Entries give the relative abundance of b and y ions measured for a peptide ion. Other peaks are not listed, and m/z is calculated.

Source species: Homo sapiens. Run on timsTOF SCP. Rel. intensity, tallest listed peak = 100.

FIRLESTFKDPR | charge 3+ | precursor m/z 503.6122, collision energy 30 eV
272.17:25% y2
331.68:86% y5(2+)
515.29:70% y4
530.34:41% b4
619.33:100% b10(2+)
746.42:56% b6
763.41:72% y6
847.47:88% b7
850.44:63% y7
979.48:27% y8
994.54:58% b8

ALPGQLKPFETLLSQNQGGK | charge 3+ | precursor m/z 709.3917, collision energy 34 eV
261.16:16% y3
359.68:76% y7(2+)
389.21:54% y4
416.22:37% y8(2+)
467.26:13% b5
472.76:14% y9(2+)
503.26:52% y5
523.29:53% y10(2+)
541.31:22% b10(2+)
580.35:14% b6
587.81:2% y11(2+)
591.83:16% b11(2+)
631.32:31% y6
648.37:15% b12(2+)
661.34:27% y12(2+)
704.91:18% b13(2+)
708.44:17% b7
709.87:10% y13(2+)
718.35:83% y7
748.43:17% b14(2+)
773.91:15% y14(2+)
812.46:25% b15(2+)
830.46:6% y15(2+)
831.43:100% y8
894.49:13% y16(2+)
923.00:17% y17(2+)
944.52:27% y9
952.56:8% b9
971.52:52% y18(2+)
1045.56:16% y10
1174.61:9% y11
1182.65:7% b11
1295.74:8% b12
1418.73:14% y13

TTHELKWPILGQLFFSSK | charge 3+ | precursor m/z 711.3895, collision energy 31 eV
468.25:17% y4
469.20:38% b4
497.26:44% b8(2+)
513.78:100% y9(2+)
582.29:54% b5
618.85:71% y11(2+)
728.40:97% y6
775.94:59% y13(2+)
913.48:45% y8
1026.56:42% y9

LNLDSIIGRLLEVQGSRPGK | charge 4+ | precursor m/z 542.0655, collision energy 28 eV
228.13:68% b2
535.80:73% y10(2+)
543.28:100% b5
601.34:48% y6
698.90:84% y13(2+)
729.40:69% y7
755.45:44% y14(2+)
913.02:79% y17(2+)